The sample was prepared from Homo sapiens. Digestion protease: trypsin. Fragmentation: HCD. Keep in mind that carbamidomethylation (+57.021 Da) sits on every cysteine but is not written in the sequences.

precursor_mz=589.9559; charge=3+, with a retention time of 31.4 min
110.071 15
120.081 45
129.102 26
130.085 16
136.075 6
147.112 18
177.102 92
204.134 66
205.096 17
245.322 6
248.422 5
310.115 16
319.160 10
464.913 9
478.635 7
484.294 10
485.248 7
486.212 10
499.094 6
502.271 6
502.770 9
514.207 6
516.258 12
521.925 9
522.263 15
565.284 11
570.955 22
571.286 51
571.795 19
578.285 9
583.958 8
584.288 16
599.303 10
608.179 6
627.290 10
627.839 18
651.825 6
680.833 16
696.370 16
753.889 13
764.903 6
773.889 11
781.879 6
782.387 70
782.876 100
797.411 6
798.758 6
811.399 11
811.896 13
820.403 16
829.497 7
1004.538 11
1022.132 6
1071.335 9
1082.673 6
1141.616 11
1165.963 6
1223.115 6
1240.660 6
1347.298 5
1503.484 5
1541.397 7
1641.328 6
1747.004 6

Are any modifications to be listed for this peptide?
Nope.

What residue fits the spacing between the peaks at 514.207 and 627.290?
Difference 113.083, in line with leucine or isoleucine (L/I) (residue mass 113.084).

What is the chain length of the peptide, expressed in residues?
It has 15 residues.

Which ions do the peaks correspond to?
147.112 = y1+; 204.134 = y2+; 319.160 = y3+; 502.770 = y8++; 571.286 = y9++; 627.839 = y10++; 696.370 = y11++; 753.889 = y12++; 782.387 = y13++; 521.925 = y13+++; 570.955 = y14+++; 205.096 = b2+; 514.207 = b5+; 627.290 = b6+; 782.876 = b13++; 129.102 = y1-H2O+; 130.085 = y1-NH3+; 773.889 = y13-NH3++; 651.825 = b11-H2O++; 177.102 = a2+; 486.212 = a5+; 583.958 = parent-H2O+++; 584.288 = parent-NH3+++; 310.115 = int(GDH); 110.071 = imm. H; 120.081 = imm. F; 522.263 = y13+++ isotope

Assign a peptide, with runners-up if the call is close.
GFGDHIHWRTLEDGK [high, 99%]